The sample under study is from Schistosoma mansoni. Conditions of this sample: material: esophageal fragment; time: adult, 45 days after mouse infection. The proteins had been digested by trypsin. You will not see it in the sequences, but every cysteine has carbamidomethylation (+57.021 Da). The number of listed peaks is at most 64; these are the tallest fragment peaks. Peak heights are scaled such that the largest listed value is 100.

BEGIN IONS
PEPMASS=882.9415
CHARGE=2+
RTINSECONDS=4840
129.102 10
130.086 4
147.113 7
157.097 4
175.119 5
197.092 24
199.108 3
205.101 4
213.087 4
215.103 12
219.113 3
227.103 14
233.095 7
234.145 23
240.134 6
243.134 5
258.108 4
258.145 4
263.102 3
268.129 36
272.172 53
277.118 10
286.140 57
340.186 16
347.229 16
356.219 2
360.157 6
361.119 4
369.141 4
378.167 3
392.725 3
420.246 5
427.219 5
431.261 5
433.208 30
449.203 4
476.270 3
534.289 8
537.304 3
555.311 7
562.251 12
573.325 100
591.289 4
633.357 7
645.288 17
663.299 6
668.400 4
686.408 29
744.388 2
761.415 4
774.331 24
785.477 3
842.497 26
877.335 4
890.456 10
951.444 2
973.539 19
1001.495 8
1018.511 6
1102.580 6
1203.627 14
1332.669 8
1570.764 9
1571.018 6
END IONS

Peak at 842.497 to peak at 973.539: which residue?
The peaks are 131.042 apart, matching methionine (M) with residue mass 131.040.

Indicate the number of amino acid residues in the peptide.
The peptide has 16 residues.

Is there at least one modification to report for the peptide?
Yes. To be listed: acetylation on the N-terminus.

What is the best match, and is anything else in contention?
(ac)-ATAFETEMGVLPELSK
Probability correct: 99%

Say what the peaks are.
129.102 -> y1-H2O, 130.086 -> y1-NH3, 147.113 -> y1, 157.097 -> internal GV, 197.092 -> b2-H2O, 199.108 -> internal PE-CO, 215.103 -> b2, 219.113 -> internal AF, 227.103 -> internal PE, 234.145 -> y2, 243.134 -> internal EL, 258.145 -> a3, 268.129 -> b3-H2O, 277.118 -> internal FE, 286.140 -> b3, 340.186 -> internal LPE, 347.229 -> y3, 360.157 -> internal FET-H2O, 378.167 -> internal FET, 427.219 -> internal PELS, 433.208 -> b4, 449.203 -> internal TAFE, 476.270 -> y4, 555.311 -> y5-H2O, 562.251 -> b5, 573.325 -> y5, 645.288 -> b6-H2O, 663.299 -> b6, 668.400 -> y6-H2O, 686.408 -> y6, 774.331 -> b7-H2O, 785.477 -> y7, 842.497 -> y8, 973.539 -> y9, 1102.580 -> y10, 1203.627 -> y11, 1332.669 -> y12
Apparently also in the isolation window: MNDATTQDFLDDFLQEQVNSVSK, charge 3, m/z 882.41; its peaks: 361.119 -> b3, 420.246 -> y4, 534.289 -> y5, 633.357 -> y6, 761.415 -> y7, 877.335 -> b8, 890.456 -> y8, 1018.511 -> y9